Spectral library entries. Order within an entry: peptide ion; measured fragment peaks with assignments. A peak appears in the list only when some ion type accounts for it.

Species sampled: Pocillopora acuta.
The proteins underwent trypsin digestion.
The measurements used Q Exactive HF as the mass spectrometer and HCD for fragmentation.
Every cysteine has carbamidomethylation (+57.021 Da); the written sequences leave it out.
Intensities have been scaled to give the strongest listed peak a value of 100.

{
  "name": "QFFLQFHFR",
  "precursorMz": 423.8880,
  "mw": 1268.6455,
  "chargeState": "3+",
  "peaks": [[101.07,15,"a1"],[110.07,15,"imm(H)"],[120.08,100,"imm(F)"],[175.12,14,"y1"],[230.13,21,"y3 2+"],[233.16,16,"internal-FL-CO"],[242.15,7,"internal-LQ"],[248.14,5,"a2"],[258.12,11,"b2-H2O"],[261.16,4,"internal-FL"],[285.13,4,"internal-FH"],[303.66,5,"y4 2+"],[322.19,19,"y2"],[359.18,20,"y5-NH3 2+"],[367.69,4,"y5 2+"],[405.19,17,"b3-H2O"],[417.89,9,"prec-H2O 3+"],[459.25,24,"y3"],[497.77,4,"y7 2+"],[518.28,8,"b4-H2O"],[606.31,35,"y4"],[646.33,6,"b5-H2O"],[717.35,9,"y5-NH3"],[734.37,23,"y5"],[847.45,6,"y6"]]
}
Estimated confidence: 99%

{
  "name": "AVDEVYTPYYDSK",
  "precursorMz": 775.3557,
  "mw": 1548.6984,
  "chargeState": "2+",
  "peaks": [[129.10,82,"y1-H2O"],[130.09,15,"y1-NH3"],[136.08,50,"imm(Y)"],[143.12,97,"a2"],[147.11,34,"y1"],[171.11,46,"b2"],[217.08,11,"internal-DE-CO"],[234.15,17,"y2"],[245.08,51,"internal-DE"],[261.13,11,"internal-PY"],[286.14,34,"b3"],[344.14,32,"internal-VDE"],[349.17,14,"y3"],[387.19,11,"a4"],[415.18,45,"b4"],[512.23,21,"y4"],[539.21,24,"internal-PYYD"],[754.34,10,"y6-H2O"],[772.35,100,"y6"],[873.40,40,"y7"],[1018.45,12,"y8-H2O"],[1036.46,57,"y8"],[1135.53,18,"y9"],[1379.60,13,"y11"]]
}
Estimated confidence: 99%